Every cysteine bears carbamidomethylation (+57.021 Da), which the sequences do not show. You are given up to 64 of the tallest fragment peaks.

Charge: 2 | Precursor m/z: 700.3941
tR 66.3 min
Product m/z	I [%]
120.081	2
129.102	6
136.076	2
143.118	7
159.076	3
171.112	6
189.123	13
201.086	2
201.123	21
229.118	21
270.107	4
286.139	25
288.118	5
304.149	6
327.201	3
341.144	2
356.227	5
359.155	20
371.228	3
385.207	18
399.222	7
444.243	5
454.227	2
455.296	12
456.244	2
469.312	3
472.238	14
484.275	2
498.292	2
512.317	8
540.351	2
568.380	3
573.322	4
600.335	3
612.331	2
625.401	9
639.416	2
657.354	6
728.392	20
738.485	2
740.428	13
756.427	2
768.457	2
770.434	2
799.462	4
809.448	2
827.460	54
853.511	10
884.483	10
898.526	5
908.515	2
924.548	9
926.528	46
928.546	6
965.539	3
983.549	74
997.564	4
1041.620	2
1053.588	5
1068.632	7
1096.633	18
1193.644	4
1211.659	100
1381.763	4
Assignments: b2 at 159.076 | y2-H2O at 171.112 | y2 at 189.123 | internal EA at 201.086 | internal ID-CO at 201.123 | internal ID at 229.118 | b3-H2O at 270.107 | y3-H2O at 286.139 | b3 at 288.118 | y3 at 304.149 | internal GAVV at 327.201 | b4-H2O at 341.144 | internal KGAV at 356.227 | b4 at 359.155 | internal VGID at 385.207 | y4-H2O at 399.222 | a5 at 444.243 | b5-H2O at 454.227 | y5-H2O at 456.244 | b5 at 472.238 | y11-H2O²⁺ at 512.317 | y6 at 573.322 | b6 at 600.335 | b7 at 657.354 | b8 at 728.392 | a9 at 799.462 | b9-H2O at 809.448 | b9 at 827.460 | b10-H2O at 908.515 | b10 at 926.528 | y10 at 928.546 | b11-H2O at 965.539 | b11 at 983.549 | y11 at 1041.620 | a12 at 1068.632 | b12 at 1096.633 | b13-H2O at 1193.644 | b13 at 1211.659
Candidate peptides:
1. ASEAIKGAVVGIDLG, high
Mods: none
Molecular formula: C61H106N16O21
Calculated mass: 1398.7718 Da
Matched intensity: 82%
Bonds covered: 12 of 14
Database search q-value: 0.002
Protein: Stress-70 protein, mitochondrial (HSPA9, P38646)
Protein positions: 47-61
Measured neutral mass: 1398.774 Da
Order taken from the database: A1-S2, L14-G15

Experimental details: Conditions of this sample: organism: Homo sapiens infected with Mycobacterium bovis BCG; strain: THP-1; material: macrophage-like cells (PMA-differentiated); treatment: infection with BCG-GFP; extract: HLA class I-bound peptides (W6/32 immunoprecipitation); fraction: pooled even HPLC fractions. The samples were not digested with a protease. Mass spectrometer: Orbitrap Fusion Lumos.